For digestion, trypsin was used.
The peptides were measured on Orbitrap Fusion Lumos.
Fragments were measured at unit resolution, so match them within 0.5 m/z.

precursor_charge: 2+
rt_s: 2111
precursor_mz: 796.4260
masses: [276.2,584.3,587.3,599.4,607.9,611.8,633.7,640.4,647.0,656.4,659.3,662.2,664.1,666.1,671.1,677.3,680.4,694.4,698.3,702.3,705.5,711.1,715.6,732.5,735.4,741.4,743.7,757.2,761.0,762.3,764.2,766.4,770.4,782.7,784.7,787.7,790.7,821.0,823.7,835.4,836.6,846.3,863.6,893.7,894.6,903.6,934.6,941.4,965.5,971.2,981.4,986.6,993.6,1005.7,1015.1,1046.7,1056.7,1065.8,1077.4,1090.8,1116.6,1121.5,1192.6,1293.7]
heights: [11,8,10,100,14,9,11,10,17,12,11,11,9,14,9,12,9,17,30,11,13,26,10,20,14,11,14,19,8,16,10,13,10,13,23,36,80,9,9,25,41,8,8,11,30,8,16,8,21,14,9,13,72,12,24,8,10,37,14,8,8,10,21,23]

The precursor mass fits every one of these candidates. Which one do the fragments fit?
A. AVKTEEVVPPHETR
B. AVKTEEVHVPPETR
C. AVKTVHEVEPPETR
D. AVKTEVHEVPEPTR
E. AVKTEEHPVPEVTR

Select B (AVKTEEVHVPPETR). Counting the matched b and y ions gives 10 for A, 15 for B, 10 for C, 12 for D and 8 for E.

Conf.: 99%
Ions assigned: y(2) 276.2, y(5) 599.4, y(6) 698.3, y(7) 835.4, y(8) 934.6, y(10) 1192.6, y(11) 1293.7, y(13)^2 761.0, b(8) 894.6, b(9) 993.6, y(6)-18 680.4, b(6)-18 640.4, prec-18^2 787.7